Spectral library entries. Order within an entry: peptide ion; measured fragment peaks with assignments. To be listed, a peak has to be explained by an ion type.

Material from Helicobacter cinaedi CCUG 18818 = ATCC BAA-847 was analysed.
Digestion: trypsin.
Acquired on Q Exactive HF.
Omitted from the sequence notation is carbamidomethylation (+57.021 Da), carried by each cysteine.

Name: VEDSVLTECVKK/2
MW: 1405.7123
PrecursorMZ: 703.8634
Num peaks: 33
129.102 29 y1-H2O
130.087 11 y1-NH3
147.113 22 y1
201.123 72 a2
203.066 8 int(DS)
229.118 50 b2
245.076 8 int(ED)
260.106 5 int(CV)
275.208 16 y2
284.124 13 int(DSV-H2O)
302.135 8 int(DSV)
314.098 12 int(EDS-H2O)
332.109 6 int(EDS)
344.145 24 b3
391.130 8 int(TEC)
403.182 6 a4
413.164 33 b4-H2O
431.176 20 b4
490.197 5 int(TECV)
502.251 26 a5
530.241 5 b5
532.293 5 y9²⁺
534.307 21 y4
589.807 5 y10²⁺
645.325 10 y11-H2O²⁺
654.331 7 y11²⁺
663.350 19 y5
764.397 59 y6
859.470 6 y7-H2O
877.482 100 y7
976.550 19 y8
1063.583 27 y9
1178.609 54 y10
Certainty: 99%

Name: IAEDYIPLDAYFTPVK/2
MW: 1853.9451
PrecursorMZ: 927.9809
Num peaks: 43
120.081 3 imm. F
129.103 3 y1-H2O
136.076 16 imm. Y
147.113 5 y1
157.133 11 a2
169.133 3 int(PV-CO)
183.149 3 int(IP-CO)
185.128 18 b2
197.128 3 int(PV)
201.087 6 int(AE)
211.144 3 int(IP)
245.077 9 int(ED)
249.160 7 int(YI-CO)
251.103 6 int(DY-CO)
277.154 7 int(YI)
279.097 13 int(DY)
314.171 6 b3
316.114 22 int(AED)
326.171 14 int(PLD)
343.234 18 y3
350.134 3 int(DAY)
390.129 4 int(EDY-H2O)
392.181 16 int(DYI)
397.209 11 int(PLDA)
408.140 12 int(EDY)
429.198 13 b4
444.282 15 y4
463.219 9 int(LDAY)
479.177 19 int(AEDY)
521.223 6 int(EDYI)
560.271 9 int(PLDAY)
564.266 19 a5
574.247 3 b5-H2O
591.351 8 y5
592.260 18 b5
707.340 8 int(PLDAYF)
754.412 5 y6
825.451 12 y7
940.479 6 y8
1132.601 6 y10-H2O
1150.614 100 y10
1263.698 11 y11
1426.764 3 y12
Certainty: 99%

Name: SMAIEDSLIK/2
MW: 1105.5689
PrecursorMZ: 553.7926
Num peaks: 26
104.053 7 imm. M
129.102 12 y1-H2O
130.086 8 y1-NH3
147.113 16 y1
157.134 22 int(AI-CO)
185.128 9 int(AI)
191.085 100 a2
201.123 4 int(SL)
219.080 65 b2
243.134 4 int(IE)
260.197 16 y2
290.117 30 b3
298.139 6 int(DSL-H2O)
314.098 7 int(EDS-H2O)
316.150 5 int(DSL)
332.108 8 int(EDS)
340.151 8 int(IED-H2O)
358.161 6 int(IED)
373.281 7 y3
445.193 13 int(IEDS)
460.314 18 y4
575.341 17 y5
686.370 7 y6-H2O
704.383 44 y6
817.466 31 y7
888.504 66 y8
Certainty: 99%

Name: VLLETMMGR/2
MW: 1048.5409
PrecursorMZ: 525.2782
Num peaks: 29
102.055 1 imm. E
158.093 4 y1-NH3
175.120 7 y1
185.165 66 a2
199.181 9 int(LL-CO)
213.160 40 b2
215.113 2 y2-NH3
215.139 12 int(LE-CO)
227.176 3 int(LL)
232.141 6 y2
233.096 3 int(TM)
243.134 9 int(LE)
326.171 2 int(LET-H2O)
326.246 3 b3
344.128 3 int(ETM-H2O)
344.182 5 int(LET)
346.154 6 y3-NH3
362.135 1 int(ETM)
363.181 7 y3
410.195 2 y7-H2O²⁺
477.197 2 y4-NH3
494.223 10 y4
577.256 1 y5-H2O
595.269 51 y5
706.302 11 y6-H2O
724.312 55 y6
819.384 4 y7-H2O
837.396 100 y7
950.482 16 y8
Certainty: 99%

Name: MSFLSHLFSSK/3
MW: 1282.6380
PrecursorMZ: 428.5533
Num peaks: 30
104.053 54 imm. M
110.072 20 imm. H
120.081 58 imm. F
129.102 35 y1-H2O
130.087 18 y1-NH3
147.113 21 y1
173.128 6 int(LS-CO)
191.085 30 a2
201.123 6 int(LS)
207.113 100 int(SF-CO)
219.080 9 b2
223.155 7 int(HL-CO)
225.099 19 int(SH)
234.144 16 y2
235.108 45 int(SF)
251.150 11 int(HL)
321.177 24 y3
338.181 36 int(LSH)
359.697 19 y6²⁺
403.214 20 y7²⁺
451.263 9 int(LSHL)
459.754 27 y8²⁺
468.244 40 y4
485.248 10 int(FLSH)
533.287 7 y9²⁺
576.805 9 y10²⁺
581.331 41 y5
718.388 19 y6
805.421 61 y7
918.504 27 y8
Certainty: 99%